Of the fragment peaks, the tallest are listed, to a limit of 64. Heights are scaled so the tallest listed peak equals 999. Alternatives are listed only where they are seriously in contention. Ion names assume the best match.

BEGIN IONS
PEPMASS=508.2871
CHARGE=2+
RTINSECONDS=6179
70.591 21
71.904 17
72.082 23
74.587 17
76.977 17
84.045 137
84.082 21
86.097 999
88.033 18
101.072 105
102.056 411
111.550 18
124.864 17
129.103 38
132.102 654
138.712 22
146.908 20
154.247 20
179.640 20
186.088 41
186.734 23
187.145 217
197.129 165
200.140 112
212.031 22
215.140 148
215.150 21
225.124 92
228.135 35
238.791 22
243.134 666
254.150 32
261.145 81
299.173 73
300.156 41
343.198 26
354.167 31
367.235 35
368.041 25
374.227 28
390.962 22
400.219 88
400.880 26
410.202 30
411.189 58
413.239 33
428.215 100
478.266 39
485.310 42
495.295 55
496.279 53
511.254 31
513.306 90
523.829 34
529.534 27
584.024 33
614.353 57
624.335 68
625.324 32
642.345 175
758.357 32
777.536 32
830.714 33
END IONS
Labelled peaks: immonium E-H2O (84.045) | immonium L/I (86.097) | immonium Q (101.072) | immonium E (102.056) | y1 (132.102) | internal-QG (186.088) | a2 (187.145) | b2-H2O (197.129) | b2 (215.140) | y2-H2O (243.134) | y2 (261.145) | internal-LQG (299.173) | internal-GLE (300.156) | b3 (343.198) | y3 (374.227) | b4 (400.219) | internal-GLEI (413.239) | internal-QGLE (428.215) | a5 (485.310) | b5-H2O (495.295) | b5-NH3 (496.279) | b5 (513.306) | a6 (614.353) | b6-H2O (624.335) | b6-NH3 (625.324) | b6 (642.345)
ID: TLQGLEIEL
Chance of being right: 95%
Calculated mass: 1014.5597 Da
Error: -0.1 ppm
Precursor neutral mass: 1014.560 Da
Residues whose order the peaks leave open: T1-L2

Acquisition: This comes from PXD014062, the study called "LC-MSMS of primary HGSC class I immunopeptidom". Origin (species): Homo sapiens. Experimental condition: material: ovarian tumor tissue; clinical group: high-grade serous ovarian carcinoma; extract: MHC class I immunoprecipitated peptides (W6/32). The peptides under study were measured in the absence of a protease digestion step. Instrument used: Q Exactive HF.